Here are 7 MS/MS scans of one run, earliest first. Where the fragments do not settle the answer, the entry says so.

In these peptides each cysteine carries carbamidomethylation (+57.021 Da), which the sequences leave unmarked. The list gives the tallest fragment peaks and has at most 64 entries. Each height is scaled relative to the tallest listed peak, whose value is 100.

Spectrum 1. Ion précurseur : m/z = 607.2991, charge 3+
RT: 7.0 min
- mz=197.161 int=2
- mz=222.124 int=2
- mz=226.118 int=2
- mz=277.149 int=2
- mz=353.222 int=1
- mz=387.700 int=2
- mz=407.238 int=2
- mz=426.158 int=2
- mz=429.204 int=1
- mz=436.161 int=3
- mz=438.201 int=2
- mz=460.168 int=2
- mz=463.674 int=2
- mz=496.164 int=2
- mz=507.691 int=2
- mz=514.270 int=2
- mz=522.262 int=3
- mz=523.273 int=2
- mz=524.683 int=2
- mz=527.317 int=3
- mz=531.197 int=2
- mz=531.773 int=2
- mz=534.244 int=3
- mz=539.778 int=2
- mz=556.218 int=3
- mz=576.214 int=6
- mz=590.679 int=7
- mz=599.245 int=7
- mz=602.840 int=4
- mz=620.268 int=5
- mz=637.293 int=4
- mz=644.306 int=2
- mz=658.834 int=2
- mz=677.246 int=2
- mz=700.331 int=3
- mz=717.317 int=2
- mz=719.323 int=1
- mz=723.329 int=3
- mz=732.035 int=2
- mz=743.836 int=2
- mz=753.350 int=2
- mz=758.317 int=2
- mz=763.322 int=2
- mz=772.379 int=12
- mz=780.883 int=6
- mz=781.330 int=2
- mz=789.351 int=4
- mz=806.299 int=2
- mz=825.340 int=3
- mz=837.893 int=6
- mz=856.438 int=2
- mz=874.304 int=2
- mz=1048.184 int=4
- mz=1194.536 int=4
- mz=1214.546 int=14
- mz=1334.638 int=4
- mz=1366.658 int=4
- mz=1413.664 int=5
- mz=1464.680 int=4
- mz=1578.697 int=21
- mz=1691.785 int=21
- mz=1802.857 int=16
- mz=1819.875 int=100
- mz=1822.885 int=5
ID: KLN(deam)ESQAPKADN(deam)NFNK
Probability correct: 25%
Not ruled out: KLN(deam)ESQAPKADNNFN(deam)K (5%); anything else (70%)
Positional isomers that this scan does not fully resolve.
Marked peaks, assuming the first:
- mz=197.161 int=2 unassigned
- mz=222.124 int=2 unassigned
- mz=226.118 int=2 unassigned
- mz=277.149 int=2 unassigned
- mz=353.222 int=1 unassigned
- mz=387.700 int=2 unassigned
- mz=407.238 int=2 unassigned
- mz=426.158 int=2 unassigned
- mz=429.204 int=1 unassigned
- mz=436.161 int=3 unassigned
- mz=438.201 int=2 unassigned
- mz=460.168 int=2 int N(deam)ESQ
- mz=463.674 int=2 unassigned
- mz=496.164 int=2 unassigned
- mz=507.691 int=2 unassigned
- mz=514.270 int=2 unassigned
- mz=522.262 int=3 y4
- mz=523.273 int=2 unassigned
- mz=524.683 int=2 unassigned
- mz=527.317 int=3 unassigned
- mz=531.197 int=2 unassigned
- mz=531.773 int=2 unassigned
- mz=534.244 int=3 unassigned
- mz=539.778 int=2 unassigned
- mz=556.218 int=3 unassigned
- mz=576.214 int=6 unassigned
- mz=590.679 int=7 unassigned
- mz=599.245 int=7 unassigned
- mz=602.840 int=4 unassigned
- mz=620.268 int=5 y5-17
- mz=637.293 int=4 y5
- mz=644.306 int=2 unassigned
- mz=658.834 int=2 unassigned
- mz=677.246 int=2 unassigned
- mz=700.331 int=3 unassigned
- mz=717.317 int=2 unassigned
- mz=719.323 int=1 unassigned
- mz=723.329 int=3 y13-18^2
- mz=732.035 int=2 unassigned
- mz=743.836 int=2 unassigned
- mz=753.350 int=2 unassigned
- mz=758.317 int=2 unassigned
- mz=763.322 int=2 unassigned
- mz=772.379 int=12 b7
- mz=780.883 int=6 unassigned
- mz=781.330 int=2 y14-17^2
- mz=789.351 int=4 unassigned
- mz=806.299 int=2 unassigned
- mz=825.340 int=3 unassigned
- mz=837.893 int=6 y15-17^2
- mz=856.438 int=2 unassigned
- mz=874.304 int=2 unassigned
- mz=1048.184 int=4 unassigned
- mz=1194.536 int=4 unassigned
- mz=1214.546 int=14 unassigned
- mz=1334.638 int=4 y12
- mz=1366.658 int=4 unassigned
- mz=1413.664 int=5 unassigned
- mz=1464.680 int=4 unassigned
- mz=1578.697 int=21 y14
- mz=1691.785 int=21 y15
- mz=1802.857 int=16 unassigned
- mz=1819.875 int=100 precursor
- mz=1822.885 int=5 unassigned

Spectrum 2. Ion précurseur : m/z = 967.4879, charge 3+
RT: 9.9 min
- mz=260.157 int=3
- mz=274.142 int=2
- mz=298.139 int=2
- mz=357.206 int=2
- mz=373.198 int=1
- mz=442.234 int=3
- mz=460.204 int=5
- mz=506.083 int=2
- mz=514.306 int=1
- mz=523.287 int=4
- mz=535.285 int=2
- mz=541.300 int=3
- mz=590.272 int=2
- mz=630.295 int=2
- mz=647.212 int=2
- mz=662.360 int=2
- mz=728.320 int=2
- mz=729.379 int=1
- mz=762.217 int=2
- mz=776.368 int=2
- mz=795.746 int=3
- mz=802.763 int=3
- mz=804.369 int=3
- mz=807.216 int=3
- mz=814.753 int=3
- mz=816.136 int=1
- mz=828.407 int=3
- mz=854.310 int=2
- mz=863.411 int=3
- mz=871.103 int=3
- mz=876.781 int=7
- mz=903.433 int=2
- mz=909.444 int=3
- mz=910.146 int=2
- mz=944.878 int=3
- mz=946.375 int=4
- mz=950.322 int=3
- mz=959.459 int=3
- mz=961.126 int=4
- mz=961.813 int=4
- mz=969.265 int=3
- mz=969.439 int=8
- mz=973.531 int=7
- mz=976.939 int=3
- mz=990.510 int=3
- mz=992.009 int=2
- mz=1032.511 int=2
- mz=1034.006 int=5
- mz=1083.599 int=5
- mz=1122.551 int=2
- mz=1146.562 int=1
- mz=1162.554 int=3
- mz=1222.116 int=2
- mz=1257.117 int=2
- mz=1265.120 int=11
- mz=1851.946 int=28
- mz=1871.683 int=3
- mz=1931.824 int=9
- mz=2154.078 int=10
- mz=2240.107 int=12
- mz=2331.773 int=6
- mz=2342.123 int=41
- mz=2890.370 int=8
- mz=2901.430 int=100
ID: SSVVSVTSSSQPVTCNVAHPATNTKVDK
Probability correct: 90%
Calculated mass: 2899.4345 Da
Mass error: +2.5 ppm
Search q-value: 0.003
Cleavage: one end was not made by the enzyme
Marked peaks:
- mz=260.157 int=3 unassigned
- mz=274.142 int=2 b3
- mz=298.139 int=2 unassigned
- mz=357.206 int=2 unassigned
- mz=373.198 int=1 unassigned
- mz=442.234 int=3 b5-18
- mz=460.204 int=5 unassigned
- mz=506.083 int=2 unassigned
- mz=514.306 int=1 unassigned
- mz=523.287 int=4 unassigned
- mz=535.285 int=2 unassigned
- mz=541.300 int=3 b6-18
- mz=590.272 int=2 unassigned
- mz=630.295 int=2 unassigned
- mz=647.212 int=2 unassigned
- mz=662.360 int=2 unassigned
- mz=728.320 int=2 unassigned
- mz=729.379 int=1 b8-18
- mz=762.217 int=2 unassigned
- mz=776.368 int=2 unassigned
- mz=795.746 int=3 unassigned
- mz=802.763 int=3 unassigned
- mz=804.369 int=3 unassigned
- mz=807.216 int=3 unassigned
- mz=814.753 int=3 unassigned
- mz=816.136 int=1 unassigned
- mz=828.407 int=3 y15^2
- mz=854.310 int=2 unassigned
- mz=863.411 int=3 unassigned
- mz=871.103 int=3 unassigned
- mz=876.781 int=7 unassigned
- mz=903.433 int=2 b10-18
- mz=909.444 int=3 unassigned
- mz=910.146 int=2 unassigned
- mz=944.878 int=3 unassigned
- mz=946.375 int=4 unassigned
- mz=950.322 int=3 unassigned
- mz=959.459 int=3 unassigned
- mz=961.126 int=4 unassigned
- mz=961.813 int=4 precursor-17^3
- mz=969.265 int=3 unassigned
- mz=969.439 int=8 unassigned
- mz=973.531 int=7 y9
- mz=976.939 int=3 unassigned
- mz=990.510 int=3 y18^2
- mz=992.009 int=2 unassigned
- mz=1032.511 int=2 unassigned
- mz=1034.006 int=5 y19^2
- mz=1083.599 int=5 unassigned
- mz=1122.551 int=2 unassigned
- mz=1146.562 int=1 b12
- mz=1162.554 int=3 y22-18^2
- mz=1222.116 int=2 unassigned
- mz=1257.117 int=2 unassigned
- mz=1265.120 int=11 unassigned
- mz=1851.946 int=28 y17
- mz=1871.683 int=3 unassigned
- mz=1931.824 int=9 unassigned
- mz=2154.078 int=10 y20
- mz=2240.107 int=12 unassigned
- mz=2331.773 int=6 unassigned
- mz=2342.123 int=41 y22
- mz=2890.370 int=8 unassigned
- mz=2901.430 int=100 unassigned

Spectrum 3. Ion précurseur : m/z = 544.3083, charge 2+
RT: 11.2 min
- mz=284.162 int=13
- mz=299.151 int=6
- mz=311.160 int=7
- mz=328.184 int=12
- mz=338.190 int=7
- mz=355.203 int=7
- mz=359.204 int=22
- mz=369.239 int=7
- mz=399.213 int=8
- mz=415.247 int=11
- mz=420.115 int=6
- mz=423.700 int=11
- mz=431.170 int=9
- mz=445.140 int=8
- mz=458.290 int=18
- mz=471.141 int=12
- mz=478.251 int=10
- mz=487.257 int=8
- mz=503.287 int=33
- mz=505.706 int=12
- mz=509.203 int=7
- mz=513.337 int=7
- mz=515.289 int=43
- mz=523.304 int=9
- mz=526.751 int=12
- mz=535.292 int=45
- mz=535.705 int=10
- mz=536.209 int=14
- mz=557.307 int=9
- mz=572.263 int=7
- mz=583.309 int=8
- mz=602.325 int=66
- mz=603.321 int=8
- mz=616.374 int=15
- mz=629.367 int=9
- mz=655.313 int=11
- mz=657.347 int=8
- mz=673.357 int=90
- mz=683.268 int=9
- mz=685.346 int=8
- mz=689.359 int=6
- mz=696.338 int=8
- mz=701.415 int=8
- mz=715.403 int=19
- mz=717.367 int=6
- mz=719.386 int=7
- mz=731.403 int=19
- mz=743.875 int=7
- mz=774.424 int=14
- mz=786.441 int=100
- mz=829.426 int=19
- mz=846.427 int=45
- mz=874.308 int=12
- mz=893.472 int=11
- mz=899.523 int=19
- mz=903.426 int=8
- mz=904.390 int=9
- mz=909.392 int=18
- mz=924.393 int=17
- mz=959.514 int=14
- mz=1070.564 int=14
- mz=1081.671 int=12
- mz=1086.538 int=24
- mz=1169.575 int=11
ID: TSLLASGVPSR
Probability correct: 75%
Not ruled out: anything else (25%)
Marked peaks:
- mz=284.162 int=13 unassigned
- mz=299.151 int=6 unassigned
- mz=311.160 int=7 unassigned
- mz=328.184 int=12 unassigned
- mz=338.190 int=7 unassigned
- mz=355.203 int=7 unassigned
- mz=359.204 int=22 y3
- mz=369.239 int=7 unassigned
- mz=399.213 int=8 unassigned
- mz=415.247 int=11 b4
- mz=420.115 int=6 unassigned
- mz=423.700 int=11 unassigned
- mz=431.170 int=9 unassigned
- mz=445.140 int=8 unassigned
- mz=458.290 int=18 unassigned
- mz=471.141 int=12 unassigned
- mz=478.251 int=10 unassigned
- mz=487.257 int=8 unassigned
- mz=503.287 int=33 unassigned
- mz=505.706 int=12 unassigned
- mz=509.203 int=7 unassigned
- mz=513.337 int=7 unassigned
- mz=515.289 int=43 y5
- mz=523.304 int=9 unassigned
- mz=526.751 int=12 unassigned
- mz=535.292 int=45 unassigned
- mz=535.705 int=10 unassigned
- mz=536.209 int=14 unassigned
- mz=557.307 int=9 unassigned
- mz=572.263 int=7 unassigned
- mz=583.309 int=8 unassigned
- mz=602.325 int=66 y6
- mz=603.321 int=8 unassigned
- mz=616.374 int=15 unassigned
- mz=629.367 int=9 unassigned
- mz=655.313 int=11 unassigned
- mz=657.347 int=8 unassigned
- mz=673.357 int=90 y7
- mz=683.268 int=9 unassigned
- mz=685.346 int=8 unassigned
- mz=689.359 int=6 unassigned
- mz=696.338 int=8 unassigned
- mz=701.415 int=8 unassigned
- mz=715.403 int=19 unassigned
- mz=717.367 int=6 unassigned
- mz=719.386 int=7 unassigned
- mz=731.403 int=19 unassigned
- mz=743.875 int=7 unassigned
- mz=774.424 int=14 unassigned
- mz=786.441 int=100 y8
- mz=829.426 int=19 unassigned
- mz=846.427 int=45 unassigned
- mz=874.308 int=12 unassigned
- mz=893.472 int=11 unassigned
- mz=899.523 int=19 y9
- mz=903.426 int=8 unassigned
- mz=904.390 int=9 unassigned
- mz=909.392 int=18 unassigned
- mz=924.393 int=17 unassigned
- mz=959.514 int=14 unassigned
- mz=1070.564 int=14 unassigned
- mz=1081.671 int=12 unassigned
- mz=1086.538 int=24 unassigned
- mz=1169.575 int=11 unassigned

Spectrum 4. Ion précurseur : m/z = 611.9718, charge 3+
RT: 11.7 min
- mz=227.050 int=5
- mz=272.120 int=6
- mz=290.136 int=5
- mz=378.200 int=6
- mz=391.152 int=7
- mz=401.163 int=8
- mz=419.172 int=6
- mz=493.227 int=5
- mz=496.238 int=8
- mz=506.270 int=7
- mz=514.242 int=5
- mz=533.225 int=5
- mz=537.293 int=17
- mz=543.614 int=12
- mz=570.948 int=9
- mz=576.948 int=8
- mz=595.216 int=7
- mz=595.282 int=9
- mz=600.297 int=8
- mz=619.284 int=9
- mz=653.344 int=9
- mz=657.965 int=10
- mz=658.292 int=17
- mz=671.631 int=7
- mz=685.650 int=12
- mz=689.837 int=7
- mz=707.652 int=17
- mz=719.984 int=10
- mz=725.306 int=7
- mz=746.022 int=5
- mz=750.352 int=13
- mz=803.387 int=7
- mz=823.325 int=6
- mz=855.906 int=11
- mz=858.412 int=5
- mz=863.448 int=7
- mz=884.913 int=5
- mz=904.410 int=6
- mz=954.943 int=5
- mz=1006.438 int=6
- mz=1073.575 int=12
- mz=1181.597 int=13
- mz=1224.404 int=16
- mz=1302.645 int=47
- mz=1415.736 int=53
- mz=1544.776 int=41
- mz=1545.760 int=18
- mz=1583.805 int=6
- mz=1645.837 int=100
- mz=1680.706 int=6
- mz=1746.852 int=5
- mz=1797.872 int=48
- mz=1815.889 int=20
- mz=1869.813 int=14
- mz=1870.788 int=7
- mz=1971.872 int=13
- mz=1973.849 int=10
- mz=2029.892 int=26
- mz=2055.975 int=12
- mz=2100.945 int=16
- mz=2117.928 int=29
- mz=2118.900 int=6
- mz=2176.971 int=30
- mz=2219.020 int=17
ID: STTELNDPLIEKN(deam)GSSK
Probability correct: 98%
Calculated mass: 1832.9004 Da
Mass error: -3.7 ppm
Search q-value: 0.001
Protein: LIM domain only 7 (Lmo7, A0AAQ4VMW3)
Protein positions: 1460-1476
Marked peaks:
- mz=227.050 int=5 unassigned
- mz=272.120 int=6 b3-18
- mz=290.136 int=5 b3
- mz=378.200 int=6 y4
- mz=391.152 int=7 unassigned
- mz=401.163 int=8 b4-18
- mz=419.172 int=6 b4
- mz=493.227 int=5 y5
- mz=496.238 int=8 unassigned
- mz=506.270 int=7 unassigned
- mz=514.242 int=5 b5-18
- mz=533.225 int=5 unassigned
- mz=537.293 int=17 y10^2
- mz=543.614 int=12 unassigned
- mz=570.948 int=9 unassigned
- mz=576.948 int=8 unassigned
- mz=595.216 int=7 unassigned
- mz=595.282 int=9 unassigned
- mz=600.297 int=8 unassigned
- mz=619.284 int=9 unassigned
- mz=653.344 int=9 unassigned
- mz=657.965 int=10 unassigned
- mz=658.292 int=17 unassigned
- mz=671.631 int=7 unassigned
- mz=685.650 int=12 unassigned
- mz=689.837 int=7 unassigned
- mz=707.652 int=17 unassigned
- mz=719.984 int=10 unassigned
- mz=725.306 int=7 unassigned
- mz=746.022 int=5 unassigned
- mz=750.352 int=13 y7
- mz=803.387 int=7 unassigned
- mz=823.325 int=6 unassigned
- mz=855.906 int=11 unassigned
- mz=858.412 int=5 unassigned
- mz=863.448 int=7 y8
- mz=884.913 int=5 unassigned
- mz=904.410 int=6 unassigned
- mz=954.943 int=5 unassigned
- mz=1006.438 int=6 unassigned
- mz=1073.575 int=12 y10
- mz=1181.597 int=13 unassigned
- mz=1224.404 int=16 unassigned
- mz=1302.645 int=47 y12
- mz=1415.736 int=53 y13
- mz=1544.776 int=41 y14
- mz=1545.760 int=18 unassigned
- mz=1583.805 int=6 unassigned
- mz=1645.837 int=100 y15
- mz=1680.706 int=6 unassigned
- mz=1746.852 int=5 y16
- mz=1797.872 int=48 unassigned
- mz=1815.889 int=20 unassigned
- mz=1869.813 int=14 unassigned
- mz=1870.788 int=7 unassigned
- mz=1971.872 int=13 unassigned
- mz=1973.849 int=10 unassigned
- mz=2029.892 int=26 unassigned
- mz=2055.975 int=12 unassigned
- mz=2100.945 int=16 unassigned
- mz=2117.928 int=29 unassigned
- mz=2118.900 int=6 unassigned
- mz=2176.971 int=30 unassigned
- mz=2219.020 int=17 unassigned

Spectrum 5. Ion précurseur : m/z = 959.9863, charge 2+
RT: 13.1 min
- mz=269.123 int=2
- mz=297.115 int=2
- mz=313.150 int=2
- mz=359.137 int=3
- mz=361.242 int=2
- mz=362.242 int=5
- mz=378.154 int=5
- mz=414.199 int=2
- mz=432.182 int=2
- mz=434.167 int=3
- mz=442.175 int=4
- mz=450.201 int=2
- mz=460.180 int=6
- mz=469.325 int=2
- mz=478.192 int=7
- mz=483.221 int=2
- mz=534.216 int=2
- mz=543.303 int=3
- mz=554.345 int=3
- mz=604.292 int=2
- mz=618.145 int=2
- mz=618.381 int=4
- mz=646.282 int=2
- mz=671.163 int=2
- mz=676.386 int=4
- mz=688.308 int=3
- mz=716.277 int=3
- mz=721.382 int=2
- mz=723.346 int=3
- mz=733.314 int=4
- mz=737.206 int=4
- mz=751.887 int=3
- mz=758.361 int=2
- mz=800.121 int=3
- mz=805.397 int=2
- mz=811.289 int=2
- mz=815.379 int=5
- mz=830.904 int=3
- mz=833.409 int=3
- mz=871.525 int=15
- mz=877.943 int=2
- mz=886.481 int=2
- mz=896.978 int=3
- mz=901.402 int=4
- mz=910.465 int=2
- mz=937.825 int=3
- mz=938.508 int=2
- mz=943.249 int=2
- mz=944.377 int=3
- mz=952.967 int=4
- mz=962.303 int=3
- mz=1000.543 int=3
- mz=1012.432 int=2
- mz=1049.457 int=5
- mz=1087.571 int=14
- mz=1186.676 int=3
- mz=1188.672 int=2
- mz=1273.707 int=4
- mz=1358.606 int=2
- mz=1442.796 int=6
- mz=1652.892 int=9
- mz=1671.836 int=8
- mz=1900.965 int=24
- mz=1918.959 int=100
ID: M(ox)TQTPASVSEPVGGTVTIK
Probability correct: 90%
Calculated mass: 1917.9717 Da
Mass error: -7.1 ppm
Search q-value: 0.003
Cleavage: one end was not made by the enzyme
Marked peaks:
- mz=269.123 int=2 unassigned
- mz=297.115 int=2 unassigned
- mz=313.150 int=2 b3-64
- mz=359.137 int=3 b3-18
- mz=361.242 int=2 y3
- mz=362.242 int=5 unassigned
- mz=378.154 int=5 unassigned
- mz=414.199 int=2 b4-64
- mz=432.182 int=2 unassigned
- mz=434.167 int=3 unassigned
- mz=442.175 int=4 unassigned
- mz=450.201 int=2 a4
- mz=460.180 int=6 b4-18
- mz=469.325 int=2 unassigned
- mz=478.192 int=7 b4
- mz=483.221 int=2 unassigned
- mz=534.216 int=2 unassigned
- mz=543.303 int=3 unassigned
- mz=554.345 int=3 unassigned
- mz=604.292 int=2 unassigned
- mz=618.145 int=2 unassigned
- mz=618.381 int=4 y6
- mz=646.282 int=2 b6
- mz=671.163 int=2 unassigned
- mz=676.386 int=4 unassigned
- mz=688.308 int=3 unassigned
- mz=716.277 int=3 unassigned
- mz=721.382 int=2 unassigned
- mz=723.346 int=3 unassigned
- mz=733.314 int=4 b7
- mz=737.206 int=4 unassigned
- mz=751.887 int=3 unassigned
- mz=758.361 int=2 unassigned
- mz=800.121 int=3 unassigned
- mz=805.397 int=2 unassigned
- mz=811.289 int=2 unassigned
- mz=815.379 int=5 unassigned
- mz=830.904 int=3 unassigned
- mz=833.409 int=3 unassigned
- mz=871.525 int=15 y9
- mz=877.943 int=2 unassigned
- mz=886.481 int=2 y18^2
- mz=896.978 int=3 unassigned
- mz=901.402 int=4 b9-18
- mz=910.465 int=2 unassigned
- mz=937.825 int=3 unassigned
- mz=938.508 int=2 unassigned
- mz=943.249 int=2 unassigned
- mz=944.377 int=3 unassigned
- mz=952.967 int=4 unassigned
- mz=962.303 int=3 unassigned
- mz=1000.543 int=3 unassigned
- mz=1012.432 int=2 unassigned
- mz=1049.457 int=5 unassigned
- mz=1087.571 int=14 unassigned
- mz=1186.676 int=3 y12
- mz=1188.672 int=2 unassigned
- mz=1273.707 int=4 y13
- mz=1358.606 int=2 b14
- mz=1442.796 int=6 unassigned
- mz=1652.892 int=9 y17-18
- mz=1671.836 int=8 unassigned
- mz=1900.965 int=24 unassigned
- mz=1918.959 int=100 precursor

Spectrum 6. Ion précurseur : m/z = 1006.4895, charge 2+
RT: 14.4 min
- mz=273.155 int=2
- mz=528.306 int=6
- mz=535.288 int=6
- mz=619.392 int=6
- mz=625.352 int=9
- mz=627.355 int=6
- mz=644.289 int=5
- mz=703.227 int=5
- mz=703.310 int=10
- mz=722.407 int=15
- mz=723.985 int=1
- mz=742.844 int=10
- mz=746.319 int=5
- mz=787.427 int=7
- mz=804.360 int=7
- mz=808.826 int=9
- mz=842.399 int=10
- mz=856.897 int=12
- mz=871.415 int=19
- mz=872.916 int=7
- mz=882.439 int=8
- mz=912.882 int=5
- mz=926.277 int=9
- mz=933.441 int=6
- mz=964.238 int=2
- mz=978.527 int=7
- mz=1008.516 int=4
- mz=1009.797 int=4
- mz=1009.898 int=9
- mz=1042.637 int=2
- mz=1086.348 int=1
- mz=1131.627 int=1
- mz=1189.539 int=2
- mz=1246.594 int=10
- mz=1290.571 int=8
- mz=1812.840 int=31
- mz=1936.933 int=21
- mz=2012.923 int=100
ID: TVAPSTCSKPTCPPPELLG
Probability correct: 90%
Calculated mass: 2010.9754 Da
Mass error: -5.5 ppm
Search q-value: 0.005
Cleavage: one end was not made by the enzyme
Marked peaks:
- mz=273.155 int=2 unassigned
- mz=528.306 int=6 y5
- mz=535.288 int=6 unassigned
- mz=619.392 int=6 unassigned
- mz=625.352 int=9 y6
- mz=627.355 int=6 unassigned
- mz=644.289 int=5 unassigned
- mz=703.227 int=5 unassigned
- mz=703.310 int=10 unassigned
- mz=722.407 int=15 y7
- mz=723.985 int=1 unassigned
- mz=742.844 int=10 b14^2
- mz=746.319 int=5 unassigned
- mz=787.427 int=7 unassigned
- mz=804.360 int=7 b8
- mz=808.826 int=9 unassigned
- mz=842.399 int=10 unassigned
- mz=856.897 int=12 unassigned
- mz=871.415 int=19 unassigned
- mz=872.916 int=7 unassigned
- mz=882.439 int=8 y8
- mz=912.882 int=5 unassigned
- mz=926.277 int=9 unassigned
- mz=933.441 int=6 unassigned
- mz=964.238 int=2 unassigned
- mz=978.527 int=7 unassigned
- mz=1008.516 int=4 unassigned
- mz=1009.797 int=4 unassigned
- mz=1009.898 int=9 unassigned
- mz=1042.637 int=2 unassigned
- mz=1086.348 int=1 unassigned
- mz=1131.627 int=1 unassigned
- mz=1189.539 int=2 unassigned
- mz=1246.594 int=10 unassigned
- mz=1290.571 int=8 b12
- mz=1812.840 int=31 unassigned
- mz=1936.933 int=21 b18
- mz=2012.923 int=100 unassigned

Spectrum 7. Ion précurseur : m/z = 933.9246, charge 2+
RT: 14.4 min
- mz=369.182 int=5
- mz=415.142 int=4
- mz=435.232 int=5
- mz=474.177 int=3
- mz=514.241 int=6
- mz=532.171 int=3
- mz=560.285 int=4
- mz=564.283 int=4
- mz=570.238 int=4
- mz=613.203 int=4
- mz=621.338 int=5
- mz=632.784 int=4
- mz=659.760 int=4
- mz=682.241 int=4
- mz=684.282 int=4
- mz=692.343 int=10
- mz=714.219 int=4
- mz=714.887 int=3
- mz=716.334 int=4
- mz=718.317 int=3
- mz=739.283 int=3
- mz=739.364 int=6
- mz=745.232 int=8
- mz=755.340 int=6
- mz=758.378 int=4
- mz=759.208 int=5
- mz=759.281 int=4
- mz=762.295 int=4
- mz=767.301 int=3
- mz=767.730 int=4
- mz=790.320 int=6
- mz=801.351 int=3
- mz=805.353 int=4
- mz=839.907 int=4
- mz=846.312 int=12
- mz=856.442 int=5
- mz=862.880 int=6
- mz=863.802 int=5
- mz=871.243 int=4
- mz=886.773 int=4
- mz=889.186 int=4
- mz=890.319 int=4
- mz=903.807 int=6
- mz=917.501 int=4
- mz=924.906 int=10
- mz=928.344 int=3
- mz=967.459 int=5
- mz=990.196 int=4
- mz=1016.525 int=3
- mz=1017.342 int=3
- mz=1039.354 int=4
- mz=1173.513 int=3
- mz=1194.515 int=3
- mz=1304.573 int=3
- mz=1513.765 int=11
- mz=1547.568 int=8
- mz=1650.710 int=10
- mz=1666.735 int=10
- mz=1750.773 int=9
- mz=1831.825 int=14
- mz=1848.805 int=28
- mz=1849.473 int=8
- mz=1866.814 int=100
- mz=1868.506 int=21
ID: AALEDSN(deam)GSSELQEIM(ox)R
Probability correct: 35%
Not ruled out: anything else (65%)
Marked peaks:
- mz=369.182 int=5 unassigned
- mz=415.142 int=4 unassigned
- mz=435.232 int=5 y3
- mz=474.177 int=3 unassigned
- mz=514.241 int=6 unassigned
- mz=532.171 int=3 unassigned
- mz=560.285 int=4 unassigned
- mz=564.283 int=4 y4
- mz=570.238 int=4 unassigned
- mz=613.203 int=4 unassigned
- mz=621.338 int=5 unassigned
- mz=632.784 int=4 unassigned
- mz=659.760 int=4 unassigned
- mz=682.241 int=4 unassigned
- mz=684.282 int=4 b7-18
- mz=692.343 int=10 y5
- mz=714.219 int=4 unassigned
- mz=714.887 int=3 unassigned
- mz=716.334 int=4 unassigned
- mz=718.317 int=3 unassigned
- mz=739.283 int=3 unassigned
- mz=739.364 int=6 unassigned
- mz=745.232 int=8 unassigned
- mz=755.340 int=6 unassigned
- mz=758.378 int=4 unassigned
- mz=759.208 int=5 unassigned
- mz=759.281 int=4 unassigned
- mz=762.295 int=4 unassigned
- mz=767.301 int=3 unassigned
- mz=767.730 int=4 unassigned
- mz=790.320 int=6 unassigned
- mz=801.351 int=3 unassigned
- mz=805.353 int=4 unassigned
- mz=839.907 int=4 unassigned
- mz=846.312 int=12 unassigned
- mz=856.442 int=5 unassigned
- mz=862.880 int=6 y15^2
- mz=863.802 int=5 unassigned
- mz=871.243 int=4 unassigned
- mz=886.773 int=4 unassigned
- mz=889.186 int=4 unassigned
- mz=890.319 int=4 unassigned
- mz=903.807 int=6 unassigned
- mz=917.501 int=4 unassigned
- mz=924.906 int=10 precursor-18^2
- mz=928.344 int=3 unassigned
- mz=967.459 int=5 unassigned
- mz=990.196 int=4 unassigned
- mz=1016.525 int=3 unassigned
- mz=1017.342 int=3 unassigned
- mz=1039.354 int=4 unassigned
- mz=1173.513 int=3 unassigned
- mz=1194.515 int=3 unassigned
- mz=1304.573 int=3 unassigned
- mz=1513.765 int=11 unassigned
- mz=1547.568 int=8 unassigned
- mz=1650.710 int=10 unassigned
- mz=1666.735 int=10 unassigned
- mz=1750.773 int=9 unassigned
- mz=1831.825 int=14 unassigned
- mz=1848.805 int=28 unassigned
- mz=1849.473 int=8 unassigned
- mz=1866.814 int=100 unassigned
- mz=1868.506 int=21 unassigned

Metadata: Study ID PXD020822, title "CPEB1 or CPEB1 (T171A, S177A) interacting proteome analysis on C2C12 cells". The sample was prepared from Mus musculus. The sample: strain: C2C12; material: myoblast cells; treatment: mVenus antibody immunoprecipitation; time: 48 hours after transfection; medium: DMEM with 10% fetal bovine serum. The proteins were cleaved with trypsin. Tandem mass spectra were obtained on timsTOF Pro.